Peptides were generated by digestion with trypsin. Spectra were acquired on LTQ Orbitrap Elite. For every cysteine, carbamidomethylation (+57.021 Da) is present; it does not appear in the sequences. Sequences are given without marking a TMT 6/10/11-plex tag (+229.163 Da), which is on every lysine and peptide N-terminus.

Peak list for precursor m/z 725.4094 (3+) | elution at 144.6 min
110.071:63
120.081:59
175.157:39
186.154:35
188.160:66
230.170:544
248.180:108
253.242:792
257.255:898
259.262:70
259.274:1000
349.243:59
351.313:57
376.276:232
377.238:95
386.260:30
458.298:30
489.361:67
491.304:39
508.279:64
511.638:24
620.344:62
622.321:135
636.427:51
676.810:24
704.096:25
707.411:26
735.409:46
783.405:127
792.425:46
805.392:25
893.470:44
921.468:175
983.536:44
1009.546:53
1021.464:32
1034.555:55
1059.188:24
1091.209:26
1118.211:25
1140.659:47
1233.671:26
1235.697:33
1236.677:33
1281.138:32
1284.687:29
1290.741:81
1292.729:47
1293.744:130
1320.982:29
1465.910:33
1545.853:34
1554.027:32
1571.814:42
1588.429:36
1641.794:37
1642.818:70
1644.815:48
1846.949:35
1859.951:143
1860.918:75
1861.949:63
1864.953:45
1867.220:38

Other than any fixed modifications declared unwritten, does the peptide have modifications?
No.

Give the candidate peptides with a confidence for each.
* FMNLGEIKYEDK (confidence 99%)

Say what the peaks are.
imm. F 120.081, whole tag 230.170, a1 349.243, y1 376.276, b1 377.238, y2 491.304, b2 508.279, y3 620.344, b3 622.321, a4 707.411, b4 735.409, y4 783.405, b5 792.425, a6 893.470, b6 921.468, b7 1034.555, y5 1140.659

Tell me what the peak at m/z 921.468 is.
Peak m/z 921.468 -> b6: the first 6 residues (FMNLGE), charge 1+.